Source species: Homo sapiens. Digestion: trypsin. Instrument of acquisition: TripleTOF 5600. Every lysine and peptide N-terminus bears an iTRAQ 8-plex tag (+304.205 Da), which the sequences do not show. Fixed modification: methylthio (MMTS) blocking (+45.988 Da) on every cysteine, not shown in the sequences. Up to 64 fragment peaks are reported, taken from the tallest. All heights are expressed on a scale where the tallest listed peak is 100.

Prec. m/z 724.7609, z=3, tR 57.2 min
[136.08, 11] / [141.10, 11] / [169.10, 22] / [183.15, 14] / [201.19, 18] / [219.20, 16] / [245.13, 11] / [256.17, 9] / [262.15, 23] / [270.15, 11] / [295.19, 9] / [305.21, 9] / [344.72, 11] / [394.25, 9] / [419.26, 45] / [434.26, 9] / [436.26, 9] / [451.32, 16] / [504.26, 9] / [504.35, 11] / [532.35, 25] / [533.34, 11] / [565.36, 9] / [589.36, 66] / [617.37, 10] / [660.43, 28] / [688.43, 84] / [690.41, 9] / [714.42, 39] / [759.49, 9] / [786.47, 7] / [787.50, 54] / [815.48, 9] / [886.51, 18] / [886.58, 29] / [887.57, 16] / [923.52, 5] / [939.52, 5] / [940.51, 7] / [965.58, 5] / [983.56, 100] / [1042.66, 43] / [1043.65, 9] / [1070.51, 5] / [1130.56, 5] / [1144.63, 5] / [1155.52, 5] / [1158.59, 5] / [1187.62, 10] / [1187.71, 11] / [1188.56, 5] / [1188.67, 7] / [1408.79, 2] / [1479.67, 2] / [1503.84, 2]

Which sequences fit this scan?
NIGVVVVGFPATPIIESR
Probability: 99%

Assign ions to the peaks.
141.10	int(PA-CO)
169.10	int(PA)
245.13	y2-NH3
256.17	int(GVV)
262.15	y2
270.15	int(PAT)
419.26	b1
504.35	a2
532.35	b2
589.36	b3
617.37	y5
688.43	b4
714.42	y6
787.50	b5
815.48	y7
886.51	y8
886.58	b6
983.56	y9
1042.66	b8
1187.62	y11

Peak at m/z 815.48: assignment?
m/z 815.48 = y7; the last 7 residues (TPIIESR), charge 1+.

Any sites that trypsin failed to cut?
Zero missed sites.

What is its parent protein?
Serine palmitoyltransferase 2 (SPTLC2, O15270), residues 490 to 507.

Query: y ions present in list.
y2, y5, y6, y7, y8, y9 and y11.